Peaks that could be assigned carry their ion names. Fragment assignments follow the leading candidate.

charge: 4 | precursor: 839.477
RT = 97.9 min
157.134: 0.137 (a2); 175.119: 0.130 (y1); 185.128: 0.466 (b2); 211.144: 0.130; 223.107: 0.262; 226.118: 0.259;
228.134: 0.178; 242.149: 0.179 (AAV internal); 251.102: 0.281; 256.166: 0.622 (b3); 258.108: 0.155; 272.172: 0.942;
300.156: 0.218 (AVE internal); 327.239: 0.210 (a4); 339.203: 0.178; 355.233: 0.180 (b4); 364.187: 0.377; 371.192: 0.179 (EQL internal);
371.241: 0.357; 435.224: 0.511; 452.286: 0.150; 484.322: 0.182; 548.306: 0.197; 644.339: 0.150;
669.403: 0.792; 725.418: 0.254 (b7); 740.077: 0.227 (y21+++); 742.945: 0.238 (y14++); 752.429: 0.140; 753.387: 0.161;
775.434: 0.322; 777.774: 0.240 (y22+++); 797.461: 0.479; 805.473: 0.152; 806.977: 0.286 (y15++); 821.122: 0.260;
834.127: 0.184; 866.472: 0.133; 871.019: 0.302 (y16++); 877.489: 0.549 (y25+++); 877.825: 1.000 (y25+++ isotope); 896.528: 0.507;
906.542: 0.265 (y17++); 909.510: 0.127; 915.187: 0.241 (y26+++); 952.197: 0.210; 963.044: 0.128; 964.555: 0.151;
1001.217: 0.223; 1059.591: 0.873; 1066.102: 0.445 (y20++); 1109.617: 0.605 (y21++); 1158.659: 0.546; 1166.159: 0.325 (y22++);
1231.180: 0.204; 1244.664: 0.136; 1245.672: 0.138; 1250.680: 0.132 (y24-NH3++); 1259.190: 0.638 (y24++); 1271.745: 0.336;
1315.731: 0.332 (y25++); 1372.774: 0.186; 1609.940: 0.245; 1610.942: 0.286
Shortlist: {"LAAVEQLLGEISGFDAKQAGISQILIRTISGR": "high"}
Elemental formula: C148H252N42O46
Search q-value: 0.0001
Measured neutral mass: 3353.879 Da
Order taken from the database: L1-A2, E5-Q6, G9-E10, G13-D15, A19-G31
Probable co-eluting peptide: SYLALGGIMPQILVYVQGQLVPR/3 at m/z 839.14, with 251.102 -> b2; 272.172 -> y2; 364.187 -> b3; 371.241 -> y3; 435.224 -> b4; 484.322 -> y4; 548.306 -> b5; 669.403 -> y6; 775.434 -> b8; 797.461 -> y7; 896.528 -> y8; 1059.591 -> y9; 1158.659 -> y10; 1244.664 -> b12; 1271.745 -> y11; 1609.940 -> y14

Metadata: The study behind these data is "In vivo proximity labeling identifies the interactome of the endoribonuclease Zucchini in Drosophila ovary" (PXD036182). This one is from Drosophila melanogaster. Sample conditions: material: ovary; genotype: transgenic Zucchini-TurboID; treatment: bait: Zucchini-TurboID; extract: streptavidin-enriched biotinylated peptides. Proteins were subjected to digestion with trypsin. Instrument: Orbitrap Eclipse, HCD.